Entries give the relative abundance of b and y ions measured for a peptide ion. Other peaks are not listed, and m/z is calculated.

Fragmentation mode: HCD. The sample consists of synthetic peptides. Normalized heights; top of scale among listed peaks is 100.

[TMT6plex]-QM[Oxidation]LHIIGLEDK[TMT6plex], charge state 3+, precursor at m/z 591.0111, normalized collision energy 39
358.2288 8 b1
376.2757 43 y1
378.2072 100 b4^2+
434.7492 15 b5^2+
491.3027 23 y2
505.2642 21 b2
519.8020 5 b7^2+
618.3483 42 b3
620.3453 27 y3
733.4293 11 y4
755.4072 17 b4
790.4508 53 y5
868.4912 1 b5
903.5349 32 y6
1016.6190 4 y7

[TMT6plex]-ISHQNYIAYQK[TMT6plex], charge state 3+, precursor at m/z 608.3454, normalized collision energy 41
284.1762 14 b3^2+
334.2025 17 y3^2+
343.2543 16 b1
348.2055 74 b4^2+
376.2757 45 y1
405.2270 100 b5^2+
430.2863 43 b2
486.7587 17 b6^2+
504.3343 31 y2
567.3452 67 b3
667.3976 33 y3
695.4038 7 b4
738.4348 48 y4
809.4467 9 b5
851.5188 10 y5
972.5101 2 b6

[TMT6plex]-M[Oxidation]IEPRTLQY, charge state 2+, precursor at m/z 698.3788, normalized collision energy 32
182.0812 2 y1
310.1397 5 y2
377.2056 9 b1
436.7467 3 b5^2+
487.2705 2 b6^2+
490.2897 5 b2
543.8126 2 b7^2+
607.8419 7 b8^2+
619.3323 33 b3
777.4254 100 y6
906.4680 7 y7
1019.5520 15 y8

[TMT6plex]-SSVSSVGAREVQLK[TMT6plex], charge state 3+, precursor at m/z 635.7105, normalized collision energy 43
317.2022 44 b1
376.2757 100 y1
404.2343 59 b2
489.3598 64 y2
501.3189 2 y6^2+
503.3027 41 b3
530.8011 18 b9^2+
536.8375 3 y7^2+
590.3347 39 b4
595.3223 12 b10^2+
614.8824 4 y9^2+
617.4184 46 y3
644.8566 4 b11^2+
658.3984 7 y10^2+
677.3668 69 b5
701.9144 14 y11^2+
708.8859 14 b12^2+
716.4868 26 y4
751.4486 12 y12^2+
765.4279 7 b13^2+
776.4351 25 b6
794.9647 7 y13^2+
833.4566 28 b7
845.5294 17 y5
904.4937 12 b8
1129.6891 3 y8

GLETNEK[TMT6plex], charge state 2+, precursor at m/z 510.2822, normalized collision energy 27
171.1128 56 b2
300.1554 23 b3
360.7081 21 y4^2+
376.2757 100 y1
401.2031 18 b4
425.2294 13 y5^2+
505.3183 67 y2
619.3613 78 y3
644.2886 7 b6
720.4089 81 y4
849.4515 18 y5

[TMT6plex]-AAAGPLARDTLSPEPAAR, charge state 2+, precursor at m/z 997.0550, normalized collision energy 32
175.1190 32 y1
246.1561 3 y2
301.2073 8 b1
372.2444 10 b2
414.2459 100 y4
443.2816 11 b3
500.3030 8 b4
526.8062 2 b9^2+
640.3413 10 y6
677.3880 2 b12^2+
727.3734 5 y7
747.4072 4 y14^2+
775.9179 6 y15^2+
781.4769 4 b7
790.4357 11 b14^2+
811.4365 6 y16^2+
838.9621 4 b15^2+
840.4574 4 y8
846.9550 4 y17^2+
874.4807 9 b16^2+
909.9992 14 b17^2+
937.5781 6 b8
941.5051 44 y9
1052.6050 40 b9
1056.5320 9 y10
1153.6527 2 b10
1266.7367 4 b11
1283.6703 1 y12
1353.7688 8 b12
1550.8285 2 y15
1579.8641 49 b14
1747.9540 2 b16
1818.9911 11 b17